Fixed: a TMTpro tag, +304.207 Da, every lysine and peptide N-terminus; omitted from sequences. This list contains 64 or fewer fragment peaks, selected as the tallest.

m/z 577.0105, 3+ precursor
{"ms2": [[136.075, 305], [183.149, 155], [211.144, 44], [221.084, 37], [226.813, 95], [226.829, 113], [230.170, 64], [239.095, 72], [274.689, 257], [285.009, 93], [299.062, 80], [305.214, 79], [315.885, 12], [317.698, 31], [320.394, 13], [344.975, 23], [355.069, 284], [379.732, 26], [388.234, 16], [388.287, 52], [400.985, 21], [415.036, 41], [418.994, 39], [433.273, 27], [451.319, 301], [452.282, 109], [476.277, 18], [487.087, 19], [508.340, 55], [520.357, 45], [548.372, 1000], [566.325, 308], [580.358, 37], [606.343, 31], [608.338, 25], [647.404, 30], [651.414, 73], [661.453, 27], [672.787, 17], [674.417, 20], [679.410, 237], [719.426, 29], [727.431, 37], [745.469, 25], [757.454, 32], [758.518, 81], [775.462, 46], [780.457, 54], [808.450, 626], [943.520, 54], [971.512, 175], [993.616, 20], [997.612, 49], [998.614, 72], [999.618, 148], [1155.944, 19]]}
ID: FNLEYPLPK
Match confidence: 99%
Chemical formula: C71[13C]14H131N13[15N]4O20 | Calculated mass: 1728.0107 Da | Precursor error: -0.6 ppm | Intensity explained: 66% | Backbone bonds with an ion: 8 of 8 | Source protein: Predicted hydrolase of HD superfamily (Bd2777, Q6MJK0) | Protein positions: 125-133 | Taxon: Bdellovibrio bacteriovorus | Neutral mass: 1728.010 Da | Residues whose order the peaks leave open: none
Ion assignments: 451.319 (y1), 548.372 (y2), 274.689 (y2^2+), 661.453 (y3), 452.282 (b1), 566.325 (b2), 679.410 (b3), 808.450 (b4), 971.512 (b5), 651.414 (a3), 780.457 (a4), 943.520 (a5), 183.149 (internal-PL-28), 211.144 (internal-PL), 136.075 (Y immonium), 305.214 (intact tag)

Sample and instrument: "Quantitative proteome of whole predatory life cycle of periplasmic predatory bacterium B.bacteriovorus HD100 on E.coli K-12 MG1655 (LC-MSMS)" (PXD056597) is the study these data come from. The sample comes from Bdellovibrio bacteriovorus HD100. Experimental condition: strain: HD100 and K-12 MG1655; material: cell pellet; genotype: wild type; medium: Ca/HEPES buffer. The proteins were cleaved with trypsin. The data come from Orbitrap Fusion Lumos.